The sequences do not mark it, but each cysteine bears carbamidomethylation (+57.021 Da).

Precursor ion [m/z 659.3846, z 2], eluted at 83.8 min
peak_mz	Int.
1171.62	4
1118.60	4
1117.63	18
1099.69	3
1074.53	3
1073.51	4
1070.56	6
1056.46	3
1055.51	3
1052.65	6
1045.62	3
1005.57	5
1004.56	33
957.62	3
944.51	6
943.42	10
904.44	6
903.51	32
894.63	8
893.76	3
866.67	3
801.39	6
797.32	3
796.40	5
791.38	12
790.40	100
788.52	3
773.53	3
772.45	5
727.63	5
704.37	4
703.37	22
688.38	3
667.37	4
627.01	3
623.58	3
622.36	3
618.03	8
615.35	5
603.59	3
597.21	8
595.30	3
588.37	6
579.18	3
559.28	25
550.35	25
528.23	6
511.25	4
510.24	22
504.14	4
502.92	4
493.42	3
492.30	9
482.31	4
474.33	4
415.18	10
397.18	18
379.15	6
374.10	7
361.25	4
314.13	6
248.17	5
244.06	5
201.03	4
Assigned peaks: y2 = 248.17 | y3 = 361.25 | y4 = 474.33 | y5 = 588.37 | y6 = 703.37 | y7 = 790.40 | y8 = 903.51 | y9 = 1004.56 | y10 = 1117.63 | y10^2+ = 559.28 | b2 = 201.03 | b3 = 314.13 | b4 = 415.18 | b5 = 528.23 | b6 = 615.35 | b9 = 957.62 | b10 = 1070.56 | b11 = 1171.62 | y7-H2O = 772.45 | y10-H2O = 1099.69 | y10-H2O^2+ = 550.35 | b4-H2O = 397.18 | b5-H2O = 510.24 | b10-H2O = 1052.65 | b5-H2O isotope = 511.25 | y6 isotope = 704.37 | y7-H2O isotope = 773.53 | y7 isotope = 791.38 | y8 isotope = 904.44 | y9 isotope = 1005.57 | y10 isotope = 1118.60
Best hit: SILTISDNLITK (99%)
Molecular formula: C58H104N14O20
Theoretical neutral mass: 1316.7551 Da
Intensity explained: 73%
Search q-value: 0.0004
Protein match: Uridine phosphorylase (deoD, Q601A5)
Precursor neutral mass: 1316.755 Da
Specificity: one end was not made by the enzyme
Residues whose order the peaks leave open: S1-I2

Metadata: Organisms in this study: Mesomycoplasma hyopneumoniae 232 and Mycoplasma feriruminatoris. Conditions of this sample: strain: 232; material: cells; medium: Hayflick medium without glucose with 0.5% sodium pyruvate; time: 48 h growth. The peptides come from proteins digested with trypsin. Mass spectrometer: LTQ Orbitrap Velos. Fragmentation method: CID. The fragment scans are low resolution (about ±0.5 m/z).